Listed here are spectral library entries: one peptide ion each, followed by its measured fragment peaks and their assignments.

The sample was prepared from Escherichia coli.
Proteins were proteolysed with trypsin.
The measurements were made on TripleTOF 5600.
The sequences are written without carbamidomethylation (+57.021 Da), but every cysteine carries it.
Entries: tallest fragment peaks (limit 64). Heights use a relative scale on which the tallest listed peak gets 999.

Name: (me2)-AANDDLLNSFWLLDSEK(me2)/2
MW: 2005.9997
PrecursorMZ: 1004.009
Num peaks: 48
120.159 186
183.155 172
229.156 251
289.186 158
342.247 186
391.222 408 y3
400.182 302 b4
456.231 186
506.261 158
515.195 237
515.210 999 b5
515.230 237
556.332 225
568.372 170
619.321 263 y5
627.371 250
628.279 447
628.301 736 b6
635.304 198
717.312 145
732.410 381 y6
741.388 316 b7
831.368 172
855.416 459 b8
894.528 317
918.510 302 y7
918.527 303
924.447 239 b9-H2O
990.569 239
994.993 252 prec-H2O++
995.530 330
1065.569 264 y8
1112.536 368
1132.594 158
1152.600 645 y9
1218.626 158
1239.586 225
1266.580 225
1266.657 777 y10
1308.661 460
1365.689 394
1379.733 775 y11
1380.826 554
1479.750 211
1492.826 292 y12
1494.774 158
1616.767 124 b14
1705.940 159
ID confidence: fairly high, 90%